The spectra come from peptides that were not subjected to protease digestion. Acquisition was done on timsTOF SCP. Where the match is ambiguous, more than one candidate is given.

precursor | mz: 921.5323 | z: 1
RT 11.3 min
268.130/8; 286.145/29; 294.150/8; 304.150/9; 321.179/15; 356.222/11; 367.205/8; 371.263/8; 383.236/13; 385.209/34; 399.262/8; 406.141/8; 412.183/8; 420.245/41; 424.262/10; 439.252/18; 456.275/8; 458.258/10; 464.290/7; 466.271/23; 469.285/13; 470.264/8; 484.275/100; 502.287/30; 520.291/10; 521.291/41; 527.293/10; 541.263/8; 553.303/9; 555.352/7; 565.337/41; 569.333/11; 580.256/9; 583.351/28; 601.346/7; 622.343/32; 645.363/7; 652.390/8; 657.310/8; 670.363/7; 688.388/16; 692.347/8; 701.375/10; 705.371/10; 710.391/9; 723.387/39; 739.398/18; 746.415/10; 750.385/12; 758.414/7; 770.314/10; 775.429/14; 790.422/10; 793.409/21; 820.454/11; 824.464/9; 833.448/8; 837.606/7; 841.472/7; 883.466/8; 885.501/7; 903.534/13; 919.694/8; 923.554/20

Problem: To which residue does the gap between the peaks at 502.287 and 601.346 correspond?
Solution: The step is 99.059; valine (V) has residue mass 99.068 and matches it.

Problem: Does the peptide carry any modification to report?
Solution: Nope.

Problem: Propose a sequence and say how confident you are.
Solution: VVTTTVSSK, almost certain

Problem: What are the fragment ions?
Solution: b5-H2O 484.28, y5 521.29, y4 420.25, y7 723.39, y6 622.34, b5 502.29, TTT-H2O internal 286.15, b6-H2O 583.35, b7 688.39, y3 321.18, b8 775.43, precursor-H2O 903.53, b4-H2O 383.24, y7-H2O 705.37, TTT internal 304.15, b6 601.35, b7-H2O 670.36

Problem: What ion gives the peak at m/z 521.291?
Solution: m/z 521.291 corresponds to y5, i.e. the last 5 residues (TVSSK), charge 1+.

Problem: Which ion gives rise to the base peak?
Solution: What appears at m/z 484.275 is b5-H2O, namely the first 5 residues (VVTTT), charge 1+ after loss of water.